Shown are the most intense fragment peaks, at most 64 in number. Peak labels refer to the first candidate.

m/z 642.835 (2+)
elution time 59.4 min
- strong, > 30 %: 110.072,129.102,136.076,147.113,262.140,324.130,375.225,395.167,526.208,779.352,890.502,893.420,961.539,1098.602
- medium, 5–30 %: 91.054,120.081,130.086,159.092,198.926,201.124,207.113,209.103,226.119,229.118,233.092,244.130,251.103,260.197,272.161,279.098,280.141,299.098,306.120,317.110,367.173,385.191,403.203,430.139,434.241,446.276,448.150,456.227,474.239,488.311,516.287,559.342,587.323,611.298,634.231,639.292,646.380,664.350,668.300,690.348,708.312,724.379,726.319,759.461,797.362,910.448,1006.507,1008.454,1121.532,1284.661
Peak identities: 147.113 y1 +K | 262.140 y2 +D | 375.225 y3 +L | 488.311 y4 +I | 559.342 y5 +A | 646.380 y6 +S | 759.461 y7 +L | 890.502 y8 +M | 961.539 y9 +A | 1098.602 y10 +H | 324.130 b3 +DAH | 395.167 b4 +A | 526.208 b5 +M | 639.292 b6 +L | 726.319 b7 +S | 797.362 b8 +A | 910.448 b9 +I | 129.102 y1-H2O | 130.086 y1-NH3 | 244.130 y2-H2O | 306.120 b3-H2O | 708.312 b7-H2O | 779.352 b8-H2O | 367.173 a4 | 611.298 a6 | 1284.661 p | 201.124 int LS | 209.103 int AH | 229.118 int LD | 272.161 int LSA | 280.141 int AHA | 403.203 int AMLS | 110.072 imm(H)
Putative peptide: DAHAMLSAILDK [99%]
Chemical formula: C55H93N15O18S; Intensity explained: 64%; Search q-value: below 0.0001; Observed mass: 1283.655 Da; Order not fixed by the main ion series: D1-A2

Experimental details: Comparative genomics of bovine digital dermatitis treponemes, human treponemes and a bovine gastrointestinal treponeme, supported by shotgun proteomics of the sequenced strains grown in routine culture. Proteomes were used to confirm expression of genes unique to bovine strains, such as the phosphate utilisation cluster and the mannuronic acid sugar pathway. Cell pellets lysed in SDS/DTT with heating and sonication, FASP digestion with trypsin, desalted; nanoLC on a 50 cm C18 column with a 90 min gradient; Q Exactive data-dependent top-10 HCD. Experimental condition: organism: Treponema phagedenis; material: cell pellet. Proteolysis: trypsin. Tandem mass spectra were obtained on Q Exactive.